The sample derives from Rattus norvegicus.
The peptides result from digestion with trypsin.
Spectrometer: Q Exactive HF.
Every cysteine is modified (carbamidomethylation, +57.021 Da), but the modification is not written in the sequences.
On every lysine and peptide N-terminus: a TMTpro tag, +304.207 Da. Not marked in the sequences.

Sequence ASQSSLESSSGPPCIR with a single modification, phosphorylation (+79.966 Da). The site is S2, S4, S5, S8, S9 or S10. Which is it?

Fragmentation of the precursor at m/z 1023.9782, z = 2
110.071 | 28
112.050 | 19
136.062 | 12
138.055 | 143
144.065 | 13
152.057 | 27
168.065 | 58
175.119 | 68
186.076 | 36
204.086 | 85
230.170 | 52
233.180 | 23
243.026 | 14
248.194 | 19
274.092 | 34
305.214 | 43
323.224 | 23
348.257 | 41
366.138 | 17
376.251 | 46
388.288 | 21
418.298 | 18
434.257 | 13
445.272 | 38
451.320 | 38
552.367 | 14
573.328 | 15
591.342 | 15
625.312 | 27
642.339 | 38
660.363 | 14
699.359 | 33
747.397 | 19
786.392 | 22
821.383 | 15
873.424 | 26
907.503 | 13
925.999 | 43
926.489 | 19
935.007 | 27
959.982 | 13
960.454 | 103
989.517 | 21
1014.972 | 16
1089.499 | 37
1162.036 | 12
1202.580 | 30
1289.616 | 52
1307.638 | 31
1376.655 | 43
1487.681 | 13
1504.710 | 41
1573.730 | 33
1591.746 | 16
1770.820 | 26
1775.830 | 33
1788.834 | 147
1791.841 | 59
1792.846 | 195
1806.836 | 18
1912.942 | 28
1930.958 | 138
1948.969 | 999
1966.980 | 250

The modification sits at S2, so the peptide is AS[Phospho]QSSLESSSGPPCIR. Evidence: y13 at 1376.655 and y14 at 1504.710. Fits S2. Does not fit S4. A modification at S2 accounts for y12 at 1289.616, y13 at 1376.655 and y14 at 1504.710, whereas one at S5 does not. The ions y9 at 960.454, y12 at 1289.616 and y13 at 1376.655 fit S2 and not S8.

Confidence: 98%
Peak annotations:
mz,ion
175.12,y1
305.21,whole tag
348.26,a1
376.25,b1
445.27,b2-H3PO4
573.33,b3-H3PO4
625.31,y5-NH3
642.34,y5
660.36,b4-H3PO4
699.36,y6
747.40,b5-H3PO4
786.39,y7
873.42,y8
960.45,y9
989.52,b7-H3PO4
1014.97,precursor-H2O^2
1089.50,y10
1202.58,y11
1289.62,y12
1307.64,b11-H3PO4
1376.66,y13
1487.68,y14-NH3
1504.71,y14
1573.73,y15-H3PO4